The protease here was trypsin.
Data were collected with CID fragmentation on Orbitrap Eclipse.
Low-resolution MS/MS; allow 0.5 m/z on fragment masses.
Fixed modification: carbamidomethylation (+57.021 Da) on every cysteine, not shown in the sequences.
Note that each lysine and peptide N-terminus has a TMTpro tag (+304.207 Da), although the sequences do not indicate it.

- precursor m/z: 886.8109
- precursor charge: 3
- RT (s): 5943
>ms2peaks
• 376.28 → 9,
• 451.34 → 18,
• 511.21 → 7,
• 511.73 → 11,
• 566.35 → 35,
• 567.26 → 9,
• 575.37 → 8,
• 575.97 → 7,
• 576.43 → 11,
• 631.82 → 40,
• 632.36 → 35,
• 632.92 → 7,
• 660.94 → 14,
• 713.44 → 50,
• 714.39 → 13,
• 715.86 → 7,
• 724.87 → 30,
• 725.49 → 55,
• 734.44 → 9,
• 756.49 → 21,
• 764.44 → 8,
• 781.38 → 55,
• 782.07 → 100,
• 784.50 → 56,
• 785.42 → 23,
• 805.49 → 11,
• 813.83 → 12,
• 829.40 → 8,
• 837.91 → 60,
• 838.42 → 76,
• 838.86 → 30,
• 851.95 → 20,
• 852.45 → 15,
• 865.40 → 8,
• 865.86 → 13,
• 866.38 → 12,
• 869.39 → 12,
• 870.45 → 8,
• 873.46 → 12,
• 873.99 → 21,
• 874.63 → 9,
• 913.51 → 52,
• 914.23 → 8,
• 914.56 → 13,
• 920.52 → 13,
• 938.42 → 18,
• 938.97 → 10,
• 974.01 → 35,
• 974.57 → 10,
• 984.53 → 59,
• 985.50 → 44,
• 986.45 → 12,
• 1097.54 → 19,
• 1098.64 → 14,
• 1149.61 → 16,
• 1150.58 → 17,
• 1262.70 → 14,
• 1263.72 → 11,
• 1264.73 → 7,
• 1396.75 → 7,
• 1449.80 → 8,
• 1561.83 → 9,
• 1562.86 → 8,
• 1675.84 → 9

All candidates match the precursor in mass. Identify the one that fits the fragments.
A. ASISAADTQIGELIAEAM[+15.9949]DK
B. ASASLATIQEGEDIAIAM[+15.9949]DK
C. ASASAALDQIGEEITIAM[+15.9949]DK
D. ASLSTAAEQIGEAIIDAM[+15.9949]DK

Select A (ASISAADTQIGELIAEAM[+15.9949]DK).

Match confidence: 0.99
Ions assigned:
y1: 451.34
y2: 566.35
y3: 713.44
y4: 784.50
y5: 913.51
y6: 984.53
y7: 1097.54
y10: 1396.75
b1: 376.28
b3: 576.43
b5: 734.44
b6: 805.49
b7: 920.52
b8^2+: 511.21
b9: 1149.61
b9^2+: 575.37
b10: 1262.70
b10^2+: 631.82
b12^2+: 724.87
b13: 1561.83
b13^2+: 781.38
b14^2+: 838.42
b15^2+: 873.46
b16^2+: 938.42
b17^2+: 974.01
b12-H2O^2+: 715.86
y2 M+1: 567.26
y3 M+1: 714.39
y4 M+1: 785.42
y6 M+1: 985.50
b10 M+1: 1263.72
b13 M+1: 1562.86